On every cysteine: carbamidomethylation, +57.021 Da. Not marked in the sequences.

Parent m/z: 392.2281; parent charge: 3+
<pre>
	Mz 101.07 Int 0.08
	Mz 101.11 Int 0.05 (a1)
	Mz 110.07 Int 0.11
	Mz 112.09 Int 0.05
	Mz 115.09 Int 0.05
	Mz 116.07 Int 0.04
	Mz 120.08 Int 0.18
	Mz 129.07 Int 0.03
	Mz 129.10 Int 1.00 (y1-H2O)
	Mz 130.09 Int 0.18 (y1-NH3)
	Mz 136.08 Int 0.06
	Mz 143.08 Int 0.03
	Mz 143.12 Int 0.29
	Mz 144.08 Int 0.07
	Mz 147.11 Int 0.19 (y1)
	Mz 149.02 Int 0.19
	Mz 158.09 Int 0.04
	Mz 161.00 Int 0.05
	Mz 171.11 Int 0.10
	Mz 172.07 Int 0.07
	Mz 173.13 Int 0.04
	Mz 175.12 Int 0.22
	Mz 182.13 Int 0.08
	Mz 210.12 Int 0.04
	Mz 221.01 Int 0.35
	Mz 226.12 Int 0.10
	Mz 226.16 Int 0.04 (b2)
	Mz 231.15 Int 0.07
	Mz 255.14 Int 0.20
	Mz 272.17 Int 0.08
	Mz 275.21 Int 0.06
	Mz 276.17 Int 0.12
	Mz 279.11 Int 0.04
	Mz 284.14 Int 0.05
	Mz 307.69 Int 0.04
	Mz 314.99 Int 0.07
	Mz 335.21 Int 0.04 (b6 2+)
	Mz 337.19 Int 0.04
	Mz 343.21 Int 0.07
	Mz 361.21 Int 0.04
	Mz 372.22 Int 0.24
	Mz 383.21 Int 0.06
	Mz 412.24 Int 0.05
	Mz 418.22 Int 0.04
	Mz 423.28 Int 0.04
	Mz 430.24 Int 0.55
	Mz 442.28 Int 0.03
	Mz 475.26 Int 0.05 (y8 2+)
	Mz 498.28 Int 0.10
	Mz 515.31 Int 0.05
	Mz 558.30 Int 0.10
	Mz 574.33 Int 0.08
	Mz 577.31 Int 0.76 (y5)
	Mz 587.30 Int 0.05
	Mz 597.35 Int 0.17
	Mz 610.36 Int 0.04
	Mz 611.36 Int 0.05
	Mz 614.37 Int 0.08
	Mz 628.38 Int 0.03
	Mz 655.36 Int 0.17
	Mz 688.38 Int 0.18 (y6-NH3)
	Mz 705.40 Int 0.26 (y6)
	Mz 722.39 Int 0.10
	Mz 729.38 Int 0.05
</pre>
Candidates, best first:
* KPIMKADMLK (98%)
Modifications: none
Elemental formula: C52H95N13O13S2
Matched intensity: 34%
Backbone bonds with an ion: 5 of 9
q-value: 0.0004
Protein match: Melanoma-associated antigen B3 (MAGEB3, O15480)
Species: Homo sapiens
Observed mass: 1173.662 Da
Order not fixed by the main ion series: K1-P2, I3-M4, D7-L9

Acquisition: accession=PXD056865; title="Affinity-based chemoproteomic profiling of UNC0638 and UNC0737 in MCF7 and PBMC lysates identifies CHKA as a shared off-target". The sample derives from Homo sapiens. Sample conditions: strain: peripheral blood mononuclear cells; material: whole cell lysate; extract: affinity pull-down on immobilised UNC0965 (biotinylated UNC0638). Protease for the digest: trypsin. The experiment used Q Exactive as its mass spectrometer. Fragments with a clear isotope pattern were recalculated as singly charged ions.